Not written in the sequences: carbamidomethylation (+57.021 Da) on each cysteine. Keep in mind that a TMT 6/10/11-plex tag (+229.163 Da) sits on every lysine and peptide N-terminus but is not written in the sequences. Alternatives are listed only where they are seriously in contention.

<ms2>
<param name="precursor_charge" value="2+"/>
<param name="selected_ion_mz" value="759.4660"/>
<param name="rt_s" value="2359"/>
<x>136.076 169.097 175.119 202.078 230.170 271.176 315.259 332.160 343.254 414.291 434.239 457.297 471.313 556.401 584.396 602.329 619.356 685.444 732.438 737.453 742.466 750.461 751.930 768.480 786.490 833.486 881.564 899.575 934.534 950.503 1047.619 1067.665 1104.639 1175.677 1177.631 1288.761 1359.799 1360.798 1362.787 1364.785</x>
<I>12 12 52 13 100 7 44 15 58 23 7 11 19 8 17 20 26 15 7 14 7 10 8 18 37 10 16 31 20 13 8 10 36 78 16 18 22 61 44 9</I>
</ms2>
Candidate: IAGLTTIPAYIR (prob. 99%)
Modified residues: only the fixed ones
Explained intensity: 75%
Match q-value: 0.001
Measured neutral mass: 1516.917 Da
Matched peaks: [(136.076, "immonium Y"), (169.097, "int(PA)"), (175.119, "y1"), (230.170, "intact tag"), (271.176, "y2-NH3"), (315.259, "a1"), (332.160, "int(PAY)"), (343.254, "b1"), (414.291, "b2"), (434.239, "y3-NH3"), (471.313, "b3"), (556.401, "a4"), (584.396, "b4"), (602.329, "y5-NH3"), (619.356, "y5"), (685.444, "b5"), (732.438, "y6"), (750.461, "precursor-H2O^2"), (768.480, "b6-H2O"), (786.490, "b6"), (833.486, "y7"), (881.564, "b7-H2O"), (899.575, "b7"), (934.534, "y8"), (1047.619, "y9"), (1067.665, "b9"), (1104.639, "y10"), (1175.677, "y11")]

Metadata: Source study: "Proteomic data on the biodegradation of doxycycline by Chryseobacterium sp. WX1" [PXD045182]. Species sampled: Chryseobacterium sp. P567. Enzymatic digestion was performed using trypsin. Instrument: Orbitrap Exploris 480, HCD.